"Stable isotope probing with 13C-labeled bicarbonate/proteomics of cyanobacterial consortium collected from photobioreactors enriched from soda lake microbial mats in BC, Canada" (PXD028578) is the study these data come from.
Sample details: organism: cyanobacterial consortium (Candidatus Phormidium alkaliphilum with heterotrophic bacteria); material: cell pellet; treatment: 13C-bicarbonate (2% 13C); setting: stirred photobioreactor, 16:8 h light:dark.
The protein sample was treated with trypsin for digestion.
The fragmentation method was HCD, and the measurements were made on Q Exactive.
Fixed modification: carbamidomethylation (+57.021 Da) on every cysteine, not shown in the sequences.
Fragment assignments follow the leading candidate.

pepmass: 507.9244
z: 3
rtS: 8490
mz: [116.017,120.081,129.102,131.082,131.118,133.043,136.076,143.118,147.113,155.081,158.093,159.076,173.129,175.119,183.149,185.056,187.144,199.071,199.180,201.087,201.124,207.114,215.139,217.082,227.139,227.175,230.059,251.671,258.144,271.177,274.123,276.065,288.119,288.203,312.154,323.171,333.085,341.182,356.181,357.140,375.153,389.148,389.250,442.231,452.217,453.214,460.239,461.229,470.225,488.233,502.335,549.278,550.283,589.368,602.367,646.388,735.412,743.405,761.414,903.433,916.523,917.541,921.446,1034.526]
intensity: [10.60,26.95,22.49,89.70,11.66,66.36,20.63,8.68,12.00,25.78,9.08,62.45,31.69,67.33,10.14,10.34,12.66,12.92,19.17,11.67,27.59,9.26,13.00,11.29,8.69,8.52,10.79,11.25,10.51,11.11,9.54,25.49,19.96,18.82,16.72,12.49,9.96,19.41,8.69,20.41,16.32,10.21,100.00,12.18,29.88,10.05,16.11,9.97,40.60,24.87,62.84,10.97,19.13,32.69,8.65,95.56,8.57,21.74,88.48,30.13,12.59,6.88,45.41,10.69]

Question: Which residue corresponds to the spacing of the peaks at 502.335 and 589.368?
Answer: Gap: 87.033 | Match: serine (S) | Residue mass: 87.032

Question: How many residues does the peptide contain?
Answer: The peptide is 14 residues long.

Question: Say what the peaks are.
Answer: a2 = 131.08; imm. C(cam) = 133.04; y1-NH3 = 158.09; b2 = 159.08; int. SL-CO = 173.13; y1 = 175.12; int. IT-CO = 187.14; int. ES-H2O = 199.07; int. LL-CO = 199.18; int. AE = 201.09; int. SL = 201.12; int. IT = 215.14; int. ES = 217.08; int. LL = 227.18; y4(2+) = 251.67; int. GSI = 258.14; y2-NH3 = 271.18; int. LC = 274.12; int. CD = 276.07; b3 = 288.12; y2 = 288.20; int. CDG = 333.09; b4-H2O = 357.14; b4 = 375.15; int. LCD = 389.15; y3 = 389.25; y8-H2O(2+) = 452.22; a5 = 460.24; y8(2+) = 461.23; b5-H2O = 470.23; b5 = 488.23; y4 = 502.34; y5 = 589.37; y6 = 646.39; y7-H2O = 743.41; y7 = 761.41; y8-H2O = 903.43; y8 = 921.45; y9 = 1034.53

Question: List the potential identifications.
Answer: SAESLLCDGSITLR
Match confidence: very strong

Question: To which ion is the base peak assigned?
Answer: The m/z 389.250 peak is y3, meaning the last 3 residues (TLR), charge 1+.

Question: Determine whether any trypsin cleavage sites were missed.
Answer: None were missed.

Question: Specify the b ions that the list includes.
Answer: b2, b3, b4 and b5.

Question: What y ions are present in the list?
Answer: y1, y2, y3, y4, y5, y6, y7, y8 and y9.